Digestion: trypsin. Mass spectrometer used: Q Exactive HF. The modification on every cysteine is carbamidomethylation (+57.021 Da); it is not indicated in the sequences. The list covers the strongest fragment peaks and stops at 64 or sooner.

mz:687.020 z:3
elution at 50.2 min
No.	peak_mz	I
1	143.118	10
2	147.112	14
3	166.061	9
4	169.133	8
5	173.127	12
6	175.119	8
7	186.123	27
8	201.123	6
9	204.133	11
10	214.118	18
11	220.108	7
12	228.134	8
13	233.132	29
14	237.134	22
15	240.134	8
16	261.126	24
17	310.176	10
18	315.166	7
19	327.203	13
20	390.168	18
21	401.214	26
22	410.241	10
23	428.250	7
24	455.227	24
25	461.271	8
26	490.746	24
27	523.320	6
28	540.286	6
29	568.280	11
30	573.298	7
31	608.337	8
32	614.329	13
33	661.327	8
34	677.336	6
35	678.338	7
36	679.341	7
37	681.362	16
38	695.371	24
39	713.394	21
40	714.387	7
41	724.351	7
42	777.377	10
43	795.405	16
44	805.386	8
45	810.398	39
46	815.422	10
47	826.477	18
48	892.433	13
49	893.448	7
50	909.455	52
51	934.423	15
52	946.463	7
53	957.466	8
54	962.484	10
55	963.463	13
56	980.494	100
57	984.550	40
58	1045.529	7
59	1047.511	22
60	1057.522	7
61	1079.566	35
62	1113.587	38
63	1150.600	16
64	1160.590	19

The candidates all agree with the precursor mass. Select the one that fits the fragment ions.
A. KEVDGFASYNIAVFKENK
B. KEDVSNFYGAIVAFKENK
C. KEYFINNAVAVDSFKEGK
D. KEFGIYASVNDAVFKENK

The answer is C.

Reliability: high
Interpreted peaks: 147.112: y1, 186.123: y2-H2O, 204.133: y2, 228.134: internal IN, 240.134: b2-H2O, 315.166: y3-H2O, 455.227: b7++, 461.271: y4, 490.746: b8++, 540.286: b9++, 568.280: b4, 608.337: y5, 678.338: y6-NH3, 681.362: b5, 695.371: y6, 795.405: b6, 810.398: y7, 892.433: b7-NH3, 909.455: b7, 957.466: y17-NH3++, 962.484: b8-H2O, 963.463: b8-NH3, 980.494: b8, 1079.566: b9, 1150.600: b10